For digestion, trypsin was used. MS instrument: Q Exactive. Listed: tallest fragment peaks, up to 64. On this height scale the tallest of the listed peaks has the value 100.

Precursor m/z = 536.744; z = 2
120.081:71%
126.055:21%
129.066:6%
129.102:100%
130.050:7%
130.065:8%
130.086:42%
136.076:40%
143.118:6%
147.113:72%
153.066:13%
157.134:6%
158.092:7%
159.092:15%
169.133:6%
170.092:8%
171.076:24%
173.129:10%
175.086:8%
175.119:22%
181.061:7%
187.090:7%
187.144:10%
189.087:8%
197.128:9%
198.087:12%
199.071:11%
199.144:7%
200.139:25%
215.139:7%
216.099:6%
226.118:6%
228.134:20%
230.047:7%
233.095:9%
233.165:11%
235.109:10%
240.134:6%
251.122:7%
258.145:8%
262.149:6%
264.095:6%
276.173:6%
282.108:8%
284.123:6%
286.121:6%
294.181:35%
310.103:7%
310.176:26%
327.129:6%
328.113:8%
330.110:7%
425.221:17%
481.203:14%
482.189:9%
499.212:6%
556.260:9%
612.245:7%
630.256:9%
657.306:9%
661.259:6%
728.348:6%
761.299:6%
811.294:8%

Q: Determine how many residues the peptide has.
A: Its length is 9 residues.

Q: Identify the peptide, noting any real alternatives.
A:
* QSEATMMFK (confidence 0.99)

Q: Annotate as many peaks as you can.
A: immonium F = 120.08, y1-H2O = 129.10, y1-NH3 = 130.09, y1 = 147.11, b2-H2O = 198.09, b2-NH3 = 199.07, b2 = 216.10, y2-H2O = 276.17, y2 = 294.18, b3-H2O = 327.13, b3-NH3 = 328.11, y3 = 425.22, b5-H2O = 499.21, y4 = 556.26, b6-H2O = 630.26, y5 = 657.31, y6 = 728.35, b7-H2O = 761.30

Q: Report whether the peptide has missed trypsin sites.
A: There are none.